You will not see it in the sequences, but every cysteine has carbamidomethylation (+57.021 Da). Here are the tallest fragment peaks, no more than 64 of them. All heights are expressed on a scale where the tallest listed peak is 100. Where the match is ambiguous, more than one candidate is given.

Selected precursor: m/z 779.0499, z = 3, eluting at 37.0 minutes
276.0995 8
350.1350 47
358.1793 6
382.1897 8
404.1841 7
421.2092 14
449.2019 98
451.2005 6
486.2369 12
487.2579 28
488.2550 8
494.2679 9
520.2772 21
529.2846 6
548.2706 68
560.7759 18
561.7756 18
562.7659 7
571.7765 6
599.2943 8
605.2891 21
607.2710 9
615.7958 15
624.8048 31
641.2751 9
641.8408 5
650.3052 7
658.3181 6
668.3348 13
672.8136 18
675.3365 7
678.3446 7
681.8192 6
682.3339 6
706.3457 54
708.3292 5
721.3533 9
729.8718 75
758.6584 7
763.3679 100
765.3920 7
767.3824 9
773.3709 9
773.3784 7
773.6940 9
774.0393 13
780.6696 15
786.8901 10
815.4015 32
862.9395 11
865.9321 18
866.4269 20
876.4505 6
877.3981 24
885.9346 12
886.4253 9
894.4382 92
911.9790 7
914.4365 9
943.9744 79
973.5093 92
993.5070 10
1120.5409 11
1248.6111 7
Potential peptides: {"GYEVVGTGNPIQM[Oxidation]PIGPDVYGR": "very high"}
Formula: C103H159N27O33S | Calculated monoisotopic mass: 2334.1314 Da | Mass error: -1.5 ppm | Share of listed intensity explained: 81% | Neutral mass: 2334.128 Da
Peak assignments:
* 276.0995 = internal QM[Oxidation]
* 350.1350 = b3
* 358.1793 = internal M[Oxidation]PI
* 382.1897 = y7 2+
* 421.2092 = a4
* 449.2019 = b4
* 486.2369 = internal PIQM[Oxidation]
* 487.2579 = y9 2+
* 494.2679 = y4
* 520.2772 = a5
* 548.2706 = b5
* 560.7759 = y10 2+
* 605.2891 = b6
* 615.7958 = y11-H2O 2+
* 624.8048 = y11 2+
* 678.3446 = a7
* 706.3457 = b7
* 721.3533 = y13-NH3 2+
* 729.8718 = y13 2+
* 763.3679 = b8
* 773.3784 = p-NH3 3+
* 786.8901 = y14 2+
* 815.4015 = y15 2+
* 865.9321 = y16 2+
* 866.4269 = y16 2+ 13C
* 876.4505 = y8
* 877.3981 = b9
* 885.9346 = y17-NH3 2+
* 894.4382 = y17 2+
* 911.9790 = y18-CH4SO 2+
* 943.9744 = y18 2+
* 973.5093 = y9
* 993.5070 = y19 2+
* 1120.5409 = y10
* 1248.6111 = y11

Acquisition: organism=Flavobacterium sp. F52. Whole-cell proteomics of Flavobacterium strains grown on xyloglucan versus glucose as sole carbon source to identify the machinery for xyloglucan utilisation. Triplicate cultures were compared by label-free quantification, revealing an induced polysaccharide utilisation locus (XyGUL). Conditions of this sample: material: whole cells; medium: minimal A medium with glucose. The digestion used trypsin. Tandem mass spectra were obtained on Orbitrap Fusion.